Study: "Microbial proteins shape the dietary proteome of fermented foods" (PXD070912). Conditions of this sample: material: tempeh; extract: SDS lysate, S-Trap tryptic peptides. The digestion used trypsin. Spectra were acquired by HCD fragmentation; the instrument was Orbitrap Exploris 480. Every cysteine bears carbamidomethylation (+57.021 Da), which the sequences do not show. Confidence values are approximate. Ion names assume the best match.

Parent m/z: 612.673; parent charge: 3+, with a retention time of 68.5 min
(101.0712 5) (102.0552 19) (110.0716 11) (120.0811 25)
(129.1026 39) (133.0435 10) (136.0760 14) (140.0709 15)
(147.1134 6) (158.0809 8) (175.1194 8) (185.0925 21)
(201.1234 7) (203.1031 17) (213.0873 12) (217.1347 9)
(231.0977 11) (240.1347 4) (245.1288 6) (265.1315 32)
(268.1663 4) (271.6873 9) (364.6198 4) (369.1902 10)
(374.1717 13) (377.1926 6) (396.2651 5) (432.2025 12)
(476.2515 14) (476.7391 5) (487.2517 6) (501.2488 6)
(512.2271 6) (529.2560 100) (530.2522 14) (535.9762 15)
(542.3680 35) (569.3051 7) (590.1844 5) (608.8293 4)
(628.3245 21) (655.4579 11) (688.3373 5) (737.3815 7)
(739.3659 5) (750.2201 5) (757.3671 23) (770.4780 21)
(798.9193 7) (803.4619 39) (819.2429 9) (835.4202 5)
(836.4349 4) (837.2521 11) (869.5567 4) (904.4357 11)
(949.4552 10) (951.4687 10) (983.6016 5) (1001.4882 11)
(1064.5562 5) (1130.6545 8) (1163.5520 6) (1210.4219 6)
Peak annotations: 147.1134 y1 +K; 542.3680 y5; 271.6873 y5^2+; 655.4579 y6 +L; 770.4780 y7 +D; 869.5567 y8 +V; 983.6016 y9 +N; 1130.6545 y10 +F; 803.4619 y15^2+; 535.9762 y15^3+; 231.0977 b2 +ET; 129.1026 y1-H2O; 213.0873 b2-H2O; 688.3373 b7-H2O; 835.4202 b8-H2O; 949.4552 b9-H2O; 1163.5520 b11-H2O; 102.0552 a1; 203.1031 a2; 240.1347 internal PAA; 268.1663 internal LPG; 377.1926 internal PAAH; 396.2651 internal PGLK; 110.0716 imm(H); 120.0811 imm(F)
Call: ETPAAHVFNVDLPGLKK, confident
Modified residues: none; Calculated monoisotopic mass: 1834.9941 Da; Intensity explained: 41%; Cleavages seen: 8 of 16; Precursor neutral mass: 1834.997 Da